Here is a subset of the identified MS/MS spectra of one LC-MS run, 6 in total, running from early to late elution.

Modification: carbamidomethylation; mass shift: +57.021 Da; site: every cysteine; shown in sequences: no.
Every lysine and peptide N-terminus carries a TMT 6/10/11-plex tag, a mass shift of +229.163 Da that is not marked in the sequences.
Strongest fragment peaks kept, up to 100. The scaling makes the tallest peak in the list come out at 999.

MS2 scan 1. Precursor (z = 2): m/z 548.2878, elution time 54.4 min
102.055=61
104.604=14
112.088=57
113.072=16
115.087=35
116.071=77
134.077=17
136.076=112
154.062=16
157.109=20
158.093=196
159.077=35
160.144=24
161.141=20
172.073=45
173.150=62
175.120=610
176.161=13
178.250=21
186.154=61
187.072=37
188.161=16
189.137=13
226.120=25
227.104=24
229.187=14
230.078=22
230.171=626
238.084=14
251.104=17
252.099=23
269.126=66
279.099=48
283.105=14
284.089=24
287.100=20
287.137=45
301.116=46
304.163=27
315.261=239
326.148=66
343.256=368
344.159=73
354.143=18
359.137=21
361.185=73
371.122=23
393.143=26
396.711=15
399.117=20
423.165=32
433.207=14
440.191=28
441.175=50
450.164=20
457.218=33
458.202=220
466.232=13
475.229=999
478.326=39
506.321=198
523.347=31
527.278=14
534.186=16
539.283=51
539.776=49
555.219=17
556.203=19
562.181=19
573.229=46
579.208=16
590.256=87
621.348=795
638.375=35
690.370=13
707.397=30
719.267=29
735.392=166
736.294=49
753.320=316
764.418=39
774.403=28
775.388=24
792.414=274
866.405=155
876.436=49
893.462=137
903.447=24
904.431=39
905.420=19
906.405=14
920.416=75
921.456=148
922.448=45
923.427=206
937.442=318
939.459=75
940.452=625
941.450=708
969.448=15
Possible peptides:
* IYDNGER - 99%
Molecular formula: C44[13C]4H75N12[15N]O16
Precursor mass error: +4.7 ppm
Species: Desulfitobacterium hafniense
Neutral mass: 1094.561 Da
Peak annotations:
ion	m/z
immonium E	102.06
immonium R-NH3	112.09
immonium Y	136.08
y1-H2O	157.11
y1-NH3	158.09
int GE-CO	159.08
int NG	172.07
y1	175.12
int GE	187.07
int DN	230.08
whole tag	230.17
int YD-CO	251.10
int YD	279.10
int NGE-H2O	283.11
int DNG	287.10
y2-NH3	287.14
int NGE	301.12
y2	304.16
a1	315.26
b1	343.26
y3-NH3	344.16
y3	361.19
int YDN	393.14
int YDNG	450.16
y4-H2O	457.22
y4-NH3	458.20
y4	475.23
a2	478.33
b2	506.32
precursor-H2O^2	539.28
precursor-NH3^2	539.78
y5-NH3	573.23
y5	590.26
b3	621.35
a4	707.40
b4	735.39
y6-NH3	736.29
y6	753.32
a5	764.42
b5-H2O	774.40
b5-NH3	775.39
b5	792.41
a6	893.46
b6-H2O	903.45
b6-NH3	904.43
b6	921.46

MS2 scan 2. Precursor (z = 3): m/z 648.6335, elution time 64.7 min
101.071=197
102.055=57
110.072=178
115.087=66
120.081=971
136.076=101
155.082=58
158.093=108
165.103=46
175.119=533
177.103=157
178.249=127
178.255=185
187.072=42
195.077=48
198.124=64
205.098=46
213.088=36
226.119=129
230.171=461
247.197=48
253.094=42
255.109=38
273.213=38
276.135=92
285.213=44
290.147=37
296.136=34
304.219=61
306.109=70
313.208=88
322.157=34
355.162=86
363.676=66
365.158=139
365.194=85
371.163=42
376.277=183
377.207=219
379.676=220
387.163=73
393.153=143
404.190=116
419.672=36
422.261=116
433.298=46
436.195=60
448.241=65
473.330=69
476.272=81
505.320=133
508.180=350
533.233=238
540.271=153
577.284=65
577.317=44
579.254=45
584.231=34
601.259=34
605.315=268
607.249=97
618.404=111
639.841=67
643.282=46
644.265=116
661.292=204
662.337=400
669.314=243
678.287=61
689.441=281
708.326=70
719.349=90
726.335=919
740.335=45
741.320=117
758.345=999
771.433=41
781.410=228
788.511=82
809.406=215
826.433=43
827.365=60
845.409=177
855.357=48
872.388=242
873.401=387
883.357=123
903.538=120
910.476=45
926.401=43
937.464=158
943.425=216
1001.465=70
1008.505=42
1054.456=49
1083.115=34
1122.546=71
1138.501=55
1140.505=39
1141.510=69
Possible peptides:
* M[Oxidation]YEGFQANPQENDR - 99%
Molecular formula: C79[13C]4H123N22[15N]O29S
Precursor mass error: +5.4 ppm
Species: Desulfitobacterium hafniense
Neutral mass: 1942.879 Da
Peak annotations:
ion	m/z
immonium Q	101.07
immonium E	102.06
immonium F	120.08
immonium Y	136.08
y1-NH3	158.09
y1	175.12
int GF-CO	177.10
int EG	187.07
int PQ-CO	198.12
int GF	205.10
int PQ	226.12
whole tag	230.17
int FQ	276.14
y2	290.15
int PQE	355.16
y6-NH3^2	371.16
b1	377.21
y6^2	379.68
y3-NH3	387.16
y3	404.19
b2-CH4SO	476.27
y4	533.23
b2	540.27
int PQEND	584.23
b3-CH4SO	605.32
y5-H2O	643.28
y5-NH3	644.27
y5	661.29
b4-CH4SO	662.34
b3	669.31
b4-H2O	708.33
b4	726.34
y6-H2O	740.34
y6-NH3	741.32
y6	758.35
b5-CH4SO	809.41
a5	845.41
y7-NH3	855.36
y7	872.39
b5	873.40
y8-NH3	926.40
b6-CH4SO	937.46
y8	943.43
b6	1001.47
b7-CH4SO	1008.51
y9-NH3	1054.46
b8-CH4SO	1122.55

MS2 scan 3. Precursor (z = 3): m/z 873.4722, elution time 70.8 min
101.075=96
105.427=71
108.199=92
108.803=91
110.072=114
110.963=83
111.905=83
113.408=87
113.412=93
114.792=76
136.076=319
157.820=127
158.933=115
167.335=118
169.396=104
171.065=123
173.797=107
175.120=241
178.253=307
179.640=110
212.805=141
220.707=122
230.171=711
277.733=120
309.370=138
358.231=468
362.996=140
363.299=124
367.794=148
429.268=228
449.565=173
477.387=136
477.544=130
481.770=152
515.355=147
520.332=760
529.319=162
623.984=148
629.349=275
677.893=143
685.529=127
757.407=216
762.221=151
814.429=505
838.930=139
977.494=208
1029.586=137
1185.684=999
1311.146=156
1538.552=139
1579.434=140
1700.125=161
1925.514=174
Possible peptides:
* QAAEQGYNTAGIPQEGELKR - 90%
Molecular formula: C107[13C]8H186N30[15N]2O37
Precursor mass error: +3.1 ppm
Species: Desulfitobacterium hafniense
Neutral mass: 2617.395 Da
Peak annotations:
ion	m/z
immonium Y	136.08
y1	175.12
whole tag	230.17
b1	358.23
b2	429.27
y2-NH3	515.36
b4	629.35
b5	757.41
b6	814.43
b7	977.49
y8	1185.68

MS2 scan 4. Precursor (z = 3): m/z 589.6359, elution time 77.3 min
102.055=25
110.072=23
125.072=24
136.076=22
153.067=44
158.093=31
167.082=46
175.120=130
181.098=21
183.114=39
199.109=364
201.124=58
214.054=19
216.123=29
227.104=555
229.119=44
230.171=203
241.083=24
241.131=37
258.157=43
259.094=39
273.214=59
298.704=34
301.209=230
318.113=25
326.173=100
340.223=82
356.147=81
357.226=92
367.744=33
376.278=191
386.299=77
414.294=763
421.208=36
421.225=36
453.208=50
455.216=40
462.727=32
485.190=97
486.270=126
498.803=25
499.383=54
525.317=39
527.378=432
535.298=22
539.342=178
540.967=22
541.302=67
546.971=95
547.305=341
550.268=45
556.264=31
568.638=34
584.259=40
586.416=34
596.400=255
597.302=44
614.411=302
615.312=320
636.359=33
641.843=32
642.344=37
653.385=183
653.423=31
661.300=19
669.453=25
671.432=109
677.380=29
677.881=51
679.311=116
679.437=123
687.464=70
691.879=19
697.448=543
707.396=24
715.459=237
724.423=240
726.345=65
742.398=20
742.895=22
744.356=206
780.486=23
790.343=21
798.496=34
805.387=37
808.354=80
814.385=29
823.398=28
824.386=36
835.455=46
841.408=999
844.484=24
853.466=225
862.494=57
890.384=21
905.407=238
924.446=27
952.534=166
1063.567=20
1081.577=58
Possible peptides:
* ALLSTM[Oxidation]PEEEVM[Oxidation]R - 99%
Molecular formula: C71[13C]4H128N17[15N]O26S2
Precursor mass error: +3.7 ppm
Species: Desulfitobacterium hafniense
Neutral mass: 1765.886 Da
Peak annotations:
ion	m/z
immonium E	102.06
y2-NH3^2	153.07
y1-NH3	158.09
y1	175.12
whole tag	230.17
y2-CH4SO	258.16
a1	273.21
b1	301.21
int PEE	356.15
y3-CH4SO	357.23
a2	386.30
b2	414.29
y7-CH4SO^2	421.21
y3	421.23
y7^2	453.21
int PEEE	485.19
y4-CH4SO	486.27
a3	499.38
b3	527.38
y4	550.27
int PEEEV	584.26
a4	586.42
b4-H2O	596.40
b4	614.41
y5-CH4SO	615.31
y5-H2O	661.30
y5	679.31
a5	687.46
b5-H2O	697.45
b5	715.46
y6-CH4SO	744.36
y6-H2O	790.34
b6-CH4SO	798.50
y6	808.35
y7-CH4SO	841.41
b6-H2O	844.48
b6	862.49
y7	905.41

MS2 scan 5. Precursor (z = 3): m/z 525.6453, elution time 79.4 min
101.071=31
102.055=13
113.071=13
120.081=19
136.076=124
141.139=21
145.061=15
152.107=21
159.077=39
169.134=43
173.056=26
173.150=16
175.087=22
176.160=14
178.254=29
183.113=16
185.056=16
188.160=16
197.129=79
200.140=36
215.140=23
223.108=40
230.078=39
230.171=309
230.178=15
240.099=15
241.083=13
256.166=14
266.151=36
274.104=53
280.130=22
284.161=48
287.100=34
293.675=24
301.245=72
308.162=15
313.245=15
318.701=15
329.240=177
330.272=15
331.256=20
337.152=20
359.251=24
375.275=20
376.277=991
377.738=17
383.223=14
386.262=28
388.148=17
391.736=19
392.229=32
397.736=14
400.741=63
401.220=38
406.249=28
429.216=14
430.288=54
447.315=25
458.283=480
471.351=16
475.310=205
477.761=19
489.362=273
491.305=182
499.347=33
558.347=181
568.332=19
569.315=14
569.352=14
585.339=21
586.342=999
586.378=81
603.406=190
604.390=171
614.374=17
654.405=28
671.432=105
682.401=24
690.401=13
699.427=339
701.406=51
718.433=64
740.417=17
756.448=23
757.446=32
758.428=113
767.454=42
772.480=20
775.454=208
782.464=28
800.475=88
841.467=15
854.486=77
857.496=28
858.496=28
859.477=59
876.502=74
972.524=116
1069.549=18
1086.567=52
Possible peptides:
* VEQLTGDNLK - 99%
Molecular formula: C63[13C]8H121N15[15N]2O22
Precursor mass error: +3.8 ppm
Species: Desulfitobacterium hafniense
Neutral mass: 1573.914 Da
Peak annotations:
ion	m/z
immonium Q	101.07
immonium E	102.06
int GD-CO	145.06
int TG	159.08
int GD	173.06
int LT-H2O	197.13
int LT	215.14
int DN	230.08
whole tag	230.17
int TGD	274.10
int GDN	287.10
a1	301.25
b1	329.24
y1-NH3	359.25
y1	376.28
int TGDN	388.15
a2	430.29
b2	458.28
y2-H2O	471.35
y2	489.36
a3	558.35
b3-H2O	568.33
b3-NH3	569.32
b3	586.34
y3-NH3	586.38
y3	603.41
a4	671.43
b4-NH3	682.40
b4	699.43
y4-NH3	701.41
y4	718.43
y5-H2O	757.45
y5-NH3	758.43
a5	772.48
y5	775.45
b5-H2O	782.46
b5	800.48
b6	857.50
y6-H2O	858.50
y6-NH3	859.48
y6	876.50
b7	972.52
b8-NH3	1069.55
b8	1086.57

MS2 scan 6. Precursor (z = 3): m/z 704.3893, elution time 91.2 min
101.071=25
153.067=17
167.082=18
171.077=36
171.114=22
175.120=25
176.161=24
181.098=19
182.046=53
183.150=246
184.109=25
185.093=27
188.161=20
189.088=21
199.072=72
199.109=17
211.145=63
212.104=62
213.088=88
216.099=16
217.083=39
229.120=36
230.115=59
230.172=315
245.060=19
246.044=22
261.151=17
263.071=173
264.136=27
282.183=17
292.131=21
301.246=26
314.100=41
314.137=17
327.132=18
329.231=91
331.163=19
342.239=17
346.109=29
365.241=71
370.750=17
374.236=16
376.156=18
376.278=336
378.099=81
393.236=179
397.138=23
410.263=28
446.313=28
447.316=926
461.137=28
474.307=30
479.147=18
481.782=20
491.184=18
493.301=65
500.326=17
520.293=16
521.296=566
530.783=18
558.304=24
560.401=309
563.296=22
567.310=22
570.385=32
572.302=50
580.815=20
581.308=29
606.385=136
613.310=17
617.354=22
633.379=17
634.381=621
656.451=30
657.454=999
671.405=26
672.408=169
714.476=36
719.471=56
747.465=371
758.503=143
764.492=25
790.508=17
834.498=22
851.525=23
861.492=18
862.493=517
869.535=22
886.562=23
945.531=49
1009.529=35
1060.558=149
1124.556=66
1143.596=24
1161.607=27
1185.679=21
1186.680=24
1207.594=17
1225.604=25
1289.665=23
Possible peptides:
* YQLLDM[Oxidation]DTQTPIAK - 99%
Molecular formula: C88[13C]8H157N19[15N]2O29S
Precursor mass error: +3.5 ppm
Species: Desulfitobacterium hafniense
Neutral mass: 2110.146 Da
Peak annotations:
ion	m/z
immonium Q	101.07
int TP-CO	171.11
int TP-H2O	181.10
int PI-CO	183.15
int DT-CO	189.09
int DT-H2O	199.07
int TP	199.11
int PI	211.15
int TQ-H2O	212.10
int DT	217.08
int LD	229.12
int TQ	230.12
whole tag	230.17
int DM[Oxidation]	263.07
int PIA	282.18
y4^2	329.23
int TQT	331.16
a1	365.24
y5-H2O^2	370.75
int LDM[Oxidation]	376.16
y1	376.28
int DM[Oxidation]D	378.10
b1	393.24
y2	447.32
int DM[Oxidation]DT	479.15
int LDM[Oxidation]D	491.18
a2	493.30
b2	521.30
y3	560.40
a3	606.39
b3-NH3	617.35
b3	634.38
y4	657.45
a4	719.47
b4	747.47
y5	758.50
a5	834.50
b5	862.49
y6-NH3	869.54
y6	886.56
b6-CH4SO	945.53
b6	1009.53
b7-CH4SO	1060.56
b7	1124.56
b8-CH4SO	1161.61
y9-CH4SO	1185.68
y9-CH4SO M+1	1186.68
b8-H2O	1207.59
b8	1225.60
b9-CH4SO	1289.67

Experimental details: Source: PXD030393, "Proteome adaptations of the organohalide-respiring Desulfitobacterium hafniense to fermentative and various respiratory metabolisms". The sample was sourced from Desulfitobacterium hafniense DCB-2. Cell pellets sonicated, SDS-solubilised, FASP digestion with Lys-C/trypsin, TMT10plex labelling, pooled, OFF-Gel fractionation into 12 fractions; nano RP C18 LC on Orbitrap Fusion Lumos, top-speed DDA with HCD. Conditions of this sample: strain: DCB-2; material: cells; extract: OFF-Gel peptide fraction; fraction: 01. Protein cleavage by trypsin. Instrument: Orbitrap Fusion Lumos (fragmentation by HCD).